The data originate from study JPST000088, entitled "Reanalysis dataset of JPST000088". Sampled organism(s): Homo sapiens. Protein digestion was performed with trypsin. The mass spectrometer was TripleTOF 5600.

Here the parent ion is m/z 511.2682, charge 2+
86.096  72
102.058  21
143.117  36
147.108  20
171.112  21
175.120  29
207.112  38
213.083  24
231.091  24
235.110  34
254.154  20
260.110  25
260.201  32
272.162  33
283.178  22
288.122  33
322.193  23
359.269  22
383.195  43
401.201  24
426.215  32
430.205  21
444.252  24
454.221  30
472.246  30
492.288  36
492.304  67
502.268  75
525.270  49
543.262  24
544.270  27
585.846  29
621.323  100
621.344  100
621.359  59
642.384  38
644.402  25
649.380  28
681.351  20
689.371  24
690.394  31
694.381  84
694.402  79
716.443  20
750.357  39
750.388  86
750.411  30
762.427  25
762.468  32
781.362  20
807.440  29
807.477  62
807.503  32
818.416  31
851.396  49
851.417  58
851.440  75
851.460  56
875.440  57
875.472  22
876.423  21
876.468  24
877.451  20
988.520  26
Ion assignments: 175.12 y1, 322.19 y2, 492.29 y4, 621.34 y5, 750.39 y6, 851.42 y7, 426.22 y7^2+, 171.11 b2, 272.16 b3, 401.20 b4, 254.15 b3-18, 383.20 b4-18, 143.12 a2, 502.27 p-18^2+, 86.10 immonium L/I
Candidate sequences:
  GLTEEGLFR (confident)
Theoretical neutral mass: 1020.5240 Da
Explained intensity: 28%
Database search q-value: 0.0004
Protein match: Rho GTPase-activating protein 22 (ARHGAP22, Q7Z5H3)
Organism: Homo sapiens